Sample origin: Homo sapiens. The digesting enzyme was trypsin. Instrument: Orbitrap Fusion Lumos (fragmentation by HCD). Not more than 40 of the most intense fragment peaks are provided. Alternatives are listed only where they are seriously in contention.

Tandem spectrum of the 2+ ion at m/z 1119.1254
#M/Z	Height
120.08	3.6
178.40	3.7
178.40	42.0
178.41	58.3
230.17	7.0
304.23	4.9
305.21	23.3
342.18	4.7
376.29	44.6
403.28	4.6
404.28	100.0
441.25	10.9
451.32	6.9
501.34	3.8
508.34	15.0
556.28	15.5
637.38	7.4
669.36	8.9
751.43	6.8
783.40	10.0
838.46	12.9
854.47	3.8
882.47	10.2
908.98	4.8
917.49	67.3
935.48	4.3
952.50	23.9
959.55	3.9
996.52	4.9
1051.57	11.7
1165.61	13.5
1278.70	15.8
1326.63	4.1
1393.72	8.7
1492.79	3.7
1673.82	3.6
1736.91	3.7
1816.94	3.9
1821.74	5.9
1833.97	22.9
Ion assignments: 451.32 y1 +K[+304.2071]; 508.34 y2 +G; 637.38 y3 +E; 751.43 y4 +N; 838.46 y5 +S; 952.50 y6 +N; 1051.57 y7 +V; 1165.61 y8 +N; 1278.70 y9 +L; 1393.72 y10 +D; 1492.79 y11 +V; 1736.91 y13 +PF; 1833.97 y14 +P; 917.49 y14(2+); 404.28 b1 +[+304.2071]-V; 501.34 b2 +P; 959.55 b6; 935.48 y6-17; 1816.94 y14-17; 908.98 y14-17(2+); 376.29 a1; 342.18 int(PPF); 441.25 int(PPFV); 556.28 int(PPFVD); 669.36 int(PPFVDL); 120.08 imm F; 305.21 cleaved tag
Putative peptide: [+304.2071]-VPPFVDLNVNSNEGK[+304.2071]
Confidence: firm
Theoretical neutral mass: 2236.2349 Da
Precursor mass error: +0.6 ppm
Share of listed intensity explained: 74%
Cleavages seen: 13 of 14
Protein match: ATP-dependent RNA helicase DDX18 (DDX18, Q9NVP1)
Location: 617-631
Observed mass: 2236.236 Da
Residues whose order the peaks leave open: P3-F4